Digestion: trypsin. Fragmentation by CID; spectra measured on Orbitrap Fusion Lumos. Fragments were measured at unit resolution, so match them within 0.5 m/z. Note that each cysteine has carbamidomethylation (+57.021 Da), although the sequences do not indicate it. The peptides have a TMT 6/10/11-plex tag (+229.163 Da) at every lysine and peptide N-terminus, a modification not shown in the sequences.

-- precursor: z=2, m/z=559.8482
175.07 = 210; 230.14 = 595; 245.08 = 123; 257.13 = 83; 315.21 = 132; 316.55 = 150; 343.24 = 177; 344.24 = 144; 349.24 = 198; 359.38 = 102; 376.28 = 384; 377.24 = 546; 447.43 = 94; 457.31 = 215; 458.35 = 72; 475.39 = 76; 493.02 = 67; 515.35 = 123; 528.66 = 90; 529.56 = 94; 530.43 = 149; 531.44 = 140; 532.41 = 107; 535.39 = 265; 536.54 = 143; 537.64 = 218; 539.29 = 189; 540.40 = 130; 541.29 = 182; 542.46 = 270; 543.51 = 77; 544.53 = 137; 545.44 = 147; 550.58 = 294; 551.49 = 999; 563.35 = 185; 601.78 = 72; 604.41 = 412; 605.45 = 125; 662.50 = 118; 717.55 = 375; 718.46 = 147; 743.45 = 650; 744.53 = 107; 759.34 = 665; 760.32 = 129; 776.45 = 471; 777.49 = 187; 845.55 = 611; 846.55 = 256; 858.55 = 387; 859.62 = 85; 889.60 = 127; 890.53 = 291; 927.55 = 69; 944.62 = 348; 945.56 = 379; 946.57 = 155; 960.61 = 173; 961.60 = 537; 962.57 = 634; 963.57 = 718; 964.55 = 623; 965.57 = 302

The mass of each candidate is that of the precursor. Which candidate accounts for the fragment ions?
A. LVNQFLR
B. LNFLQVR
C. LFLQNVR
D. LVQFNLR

B
b and y ions with a match: 5 for A, 10 for B, 6 for C and 5 for D.

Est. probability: 99%
Annotation:
175.07 y1
315.21 a1
343.24 b1
457.31 b2
458.35 b2+i
515.35 y4
604.41 b3
605.45 b3+i
662.50 y5
717.55 b4
718.46 b4+i
776.45 y6
777.49 y6+i
845.55 b5
846.55 b5+i
927.55 b6-NH3
944.62 b6